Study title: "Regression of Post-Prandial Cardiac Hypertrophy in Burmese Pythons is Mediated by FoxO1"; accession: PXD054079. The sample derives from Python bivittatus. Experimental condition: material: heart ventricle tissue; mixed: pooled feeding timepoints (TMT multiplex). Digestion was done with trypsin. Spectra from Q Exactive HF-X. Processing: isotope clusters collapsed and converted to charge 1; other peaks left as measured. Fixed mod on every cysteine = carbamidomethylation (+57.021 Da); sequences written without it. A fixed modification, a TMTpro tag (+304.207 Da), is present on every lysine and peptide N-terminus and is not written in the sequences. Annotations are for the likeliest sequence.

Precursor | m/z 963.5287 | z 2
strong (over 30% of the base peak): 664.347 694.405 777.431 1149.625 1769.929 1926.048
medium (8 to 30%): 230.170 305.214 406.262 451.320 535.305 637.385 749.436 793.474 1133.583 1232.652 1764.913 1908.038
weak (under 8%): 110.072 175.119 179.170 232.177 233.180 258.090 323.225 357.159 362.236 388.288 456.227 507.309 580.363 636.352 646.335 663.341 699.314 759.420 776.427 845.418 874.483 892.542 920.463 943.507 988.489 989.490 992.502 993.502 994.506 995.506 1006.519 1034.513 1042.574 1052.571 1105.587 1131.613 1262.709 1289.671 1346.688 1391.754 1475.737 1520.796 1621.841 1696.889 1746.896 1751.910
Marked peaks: y_1 (451.320); y_2 (580.363); y_3 (637.385); y_4 (694.405); y_5 (793.474); y_6 (892.542); y_7 (1052.571); y_8 (1149.625); y_9 (1262.709); y_10 (1391.754); y_11 (1520.796); b_1 (406.262); b_2 (535.305); b_3 (664.347); b_4 (777.431); b_5 (874.483); b_6 (1034.513); b_7 (1133.583); b_8 (1232.652); b_9 (1289.671); b_10 (1346.688); b_11 (1475.737); y_8-H2O (1131.613); b_3-H2O (646.335); b_4-H2O (759.420); a_2 (507.309); a_3 (636.352); a_4 (749.436); a_6 (1006.519); a_7 (1105.587); p (1926.048); int PC (258.090); int PCV (357.159); int PCVV (456.227); intact tag (305.214)
Putative IDs:
  TEEIPCVVGGEK [99%]
PTMs: only the fixed ones; Molecular formula: C71[13C]14H142N16[15N]4O27S; Error: +0.2 ppm; Share of listed intensity explained: 79%; Bond coverage: 11 of 11; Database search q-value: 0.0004; Protein: Multifunctional fusion protein (ALDH4A1, A0A9F3QT64); Residues: 99-110; Taxon: Python bivittatus; Order taken from the database: none